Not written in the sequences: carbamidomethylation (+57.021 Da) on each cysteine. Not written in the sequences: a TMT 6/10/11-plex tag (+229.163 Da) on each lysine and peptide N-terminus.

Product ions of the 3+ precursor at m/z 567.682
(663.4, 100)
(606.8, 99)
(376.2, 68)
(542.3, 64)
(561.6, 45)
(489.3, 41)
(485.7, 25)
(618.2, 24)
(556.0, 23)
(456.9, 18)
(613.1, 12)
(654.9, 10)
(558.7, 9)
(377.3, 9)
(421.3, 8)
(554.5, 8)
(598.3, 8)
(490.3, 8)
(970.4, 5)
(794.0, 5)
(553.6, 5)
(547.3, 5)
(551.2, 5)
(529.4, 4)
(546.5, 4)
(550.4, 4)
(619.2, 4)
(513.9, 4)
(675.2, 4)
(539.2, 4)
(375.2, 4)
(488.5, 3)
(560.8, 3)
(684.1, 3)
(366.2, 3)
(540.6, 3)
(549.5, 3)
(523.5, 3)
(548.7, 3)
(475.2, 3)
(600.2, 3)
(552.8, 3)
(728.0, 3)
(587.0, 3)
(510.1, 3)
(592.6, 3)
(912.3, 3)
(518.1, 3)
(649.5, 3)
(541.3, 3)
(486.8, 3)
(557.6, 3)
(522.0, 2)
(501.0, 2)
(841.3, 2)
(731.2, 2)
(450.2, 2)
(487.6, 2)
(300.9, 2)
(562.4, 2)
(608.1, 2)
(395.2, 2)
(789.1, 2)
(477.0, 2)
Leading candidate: GSIIQLANGELK
Reliability: 0.99
Also possible: none
Modified residues: only the fixed ones
Formula: C70[13C]8H135N17[15N]2O22
Bonds covered: 5 of 11
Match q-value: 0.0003
Protein: Ataxin-1 (Atxn1, P54254)
Organism: Mus musculus
Observed mass: 1700.024 Da
Order not shown by the fragments: G1-L6, N8-G9
Peak annotations: 376.2 is y1 +K, 489.3 is y2 +L, 618.2 is y3 +E, 421.3 is b6^2, 456.9 is b7^2 +A, 542.3 is b9^2 +NG, 606.8 is b10^2 +E, 663.4 is b11^2 +L, 598.3 is b10-H2O^2 or b10-NH3^2, 561.6 is p-H2O^3, 377.3 is y1 M+1, 490.3 is y2 M+1, 619.2 is y3 M+1

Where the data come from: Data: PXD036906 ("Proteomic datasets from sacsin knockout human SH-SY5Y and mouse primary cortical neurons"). Sample organism: Mus musculus. Peptides were generated by digestion with trypsin. The fragmentation method was CID. Fragment m/z values are accurate only to about 0.5.